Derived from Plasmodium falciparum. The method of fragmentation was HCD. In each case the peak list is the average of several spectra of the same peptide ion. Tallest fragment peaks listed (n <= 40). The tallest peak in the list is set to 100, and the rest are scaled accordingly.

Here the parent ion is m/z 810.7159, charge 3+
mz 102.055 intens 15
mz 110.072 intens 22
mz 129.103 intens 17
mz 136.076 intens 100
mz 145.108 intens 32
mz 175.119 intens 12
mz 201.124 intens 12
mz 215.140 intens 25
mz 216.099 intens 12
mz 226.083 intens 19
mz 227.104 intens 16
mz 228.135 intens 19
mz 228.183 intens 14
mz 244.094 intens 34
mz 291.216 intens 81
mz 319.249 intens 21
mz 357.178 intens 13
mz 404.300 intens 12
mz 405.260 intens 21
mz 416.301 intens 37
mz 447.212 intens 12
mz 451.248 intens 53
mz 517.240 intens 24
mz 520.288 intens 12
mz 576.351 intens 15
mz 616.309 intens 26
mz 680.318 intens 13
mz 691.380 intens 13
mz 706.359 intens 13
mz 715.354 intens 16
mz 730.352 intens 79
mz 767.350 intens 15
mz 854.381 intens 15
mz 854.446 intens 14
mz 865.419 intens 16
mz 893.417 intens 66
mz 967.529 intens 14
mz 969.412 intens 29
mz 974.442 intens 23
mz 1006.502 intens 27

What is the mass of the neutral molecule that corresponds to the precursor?
That works out to 2429.126 Da: (m/z − 1.00728) × 3.

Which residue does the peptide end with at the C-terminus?
The residue is lysine (K).

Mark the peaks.
mz,ion
102.055,Imm-E
136.076,Imm-Y
145.108,whole tag
216.099,internal-NE-CO
226.083,internal-NE-H2O
228.135,internal-IN
244.094,internal-NE
291.216,y_1
357.178,internal-INE
451.248,y_2
517.240,b_3
616.309,b_4
680.318,y_4
730.352,b_5
767.350,y_5
854.381,y_6
865.419,a_6
893.417,b_6
969.412,y_7
1006.502,b_7

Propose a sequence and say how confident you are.
(+144.10)-NEEVNYIINEVDSSNDC(+57.02)K(+144.10)
P(correct): 99%

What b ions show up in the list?
b3, b4, b5, b6 and b7.